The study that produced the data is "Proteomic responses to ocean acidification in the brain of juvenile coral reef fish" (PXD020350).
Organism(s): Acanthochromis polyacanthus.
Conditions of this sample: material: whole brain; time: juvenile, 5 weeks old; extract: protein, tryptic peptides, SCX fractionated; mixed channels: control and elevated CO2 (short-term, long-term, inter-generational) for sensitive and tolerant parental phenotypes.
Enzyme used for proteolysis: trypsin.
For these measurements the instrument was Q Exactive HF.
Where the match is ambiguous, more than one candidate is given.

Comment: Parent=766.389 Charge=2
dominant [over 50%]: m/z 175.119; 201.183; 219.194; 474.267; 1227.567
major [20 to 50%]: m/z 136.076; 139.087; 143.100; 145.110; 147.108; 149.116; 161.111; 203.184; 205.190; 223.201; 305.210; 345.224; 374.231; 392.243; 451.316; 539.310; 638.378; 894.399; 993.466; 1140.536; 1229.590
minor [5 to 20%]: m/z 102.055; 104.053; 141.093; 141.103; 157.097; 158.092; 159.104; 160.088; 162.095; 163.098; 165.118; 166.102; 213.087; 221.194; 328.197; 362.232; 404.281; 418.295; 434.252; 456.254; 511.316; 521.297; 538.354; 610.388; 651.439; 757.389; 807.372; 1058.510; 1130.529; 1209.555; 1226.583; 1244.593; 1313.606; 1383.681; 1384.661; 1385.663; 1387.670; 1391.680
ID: (+304.21)-SFVSSMDEGIR
Probability correct: 99%
Modifications: an iTRAQ 8-plex tag on the N-terminus
Source protein: Glutamate receptor (A0A3Q1H3Y7)
Order not shown by the fragments: S5-D7, G9-I10
Peak identities:
102.055  imm(E)
104.053  imm(M)
158.092  y1-NH3
175.119  y1
328.197  y3-NH3
345.224  y3
392.243  b1
456.254  y4-H2O
474.267  y4
511.316  a2
521.297  b2-H2O
539.310  b2
610.388  a3
638.378  b3
757.389  p-H2O++
807.372  y7
894.399  y8
993.466  y9
1058.510  b7
1140.536  y10